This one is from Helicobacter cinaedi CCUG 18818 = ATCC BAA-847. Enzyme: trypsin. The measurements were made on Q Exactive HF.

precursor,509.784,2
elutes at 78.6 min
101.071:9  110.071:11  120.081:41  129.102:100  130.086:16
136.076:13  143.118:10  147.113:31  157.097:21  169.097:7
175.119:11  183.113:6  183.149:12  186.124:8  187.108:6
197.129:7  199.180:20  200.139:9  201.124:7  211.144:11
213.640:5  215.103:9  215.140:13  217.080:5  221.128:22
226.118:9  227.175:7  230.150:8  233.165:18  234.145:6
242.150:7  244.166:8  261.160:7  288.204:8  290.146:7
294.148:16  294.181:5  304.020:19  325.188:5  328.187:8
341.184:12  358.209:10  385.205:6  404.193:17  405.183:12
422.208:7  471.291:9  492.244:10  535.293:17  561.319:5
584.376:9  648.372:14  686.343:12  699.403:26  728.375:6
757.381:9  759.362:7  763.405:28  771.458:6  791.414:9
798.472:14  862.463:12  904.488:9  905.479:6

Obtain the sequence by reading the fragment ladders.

The precursor's neutral mass is 1017.553 Da, given m/z 509.784 and charge 2+.

Here is the y series, read from the C-terminus and starting from water plus a proton (19.018):
y1 147.113: +128.095 = K
y2 294.148: +147.035 = M(+15.99)
y3 422.208: +128.060 = Q
y4 535.293: +113.085 = L/I
y5 648.372: +113.079 = L/I
y6 763.405: +115.033 = D
y7 862.463: +99.058 = V
Step from the final y ion to the whole peptide (MH+): 156.10 = possibly R, or G + V

These steps get as far as <156.10>VDLLQM(ox)K, leaving the gaps open. Read L as L or I.

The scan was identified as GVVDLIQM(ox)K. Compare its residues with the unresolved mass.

156.10 Da is GV, whose residues add up to 156.090.
Peptide mass: 1017.553 Da (calculated).

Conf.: 0.99
Fragment annotation: Q immonium (101.07) | a2 (129.10) | y1-NH3 (130.09) | y1 (147.11) | b2 (157.10) | y2-CH4SO (230.15) | y2 (294.15) | int(VDL) (328.19) | y3-CH4SO (358.21) | y3-NH3 (405.18) | y3 (422.21) | y4-CH4SO (471.29) | y4 (535.29) | y5-CH4SO (584.38) | y5 (648.37) | y6-CH4SO (699.40) | y6 (763.41) | y7-CH4SO (798.47) | y7 (862.46)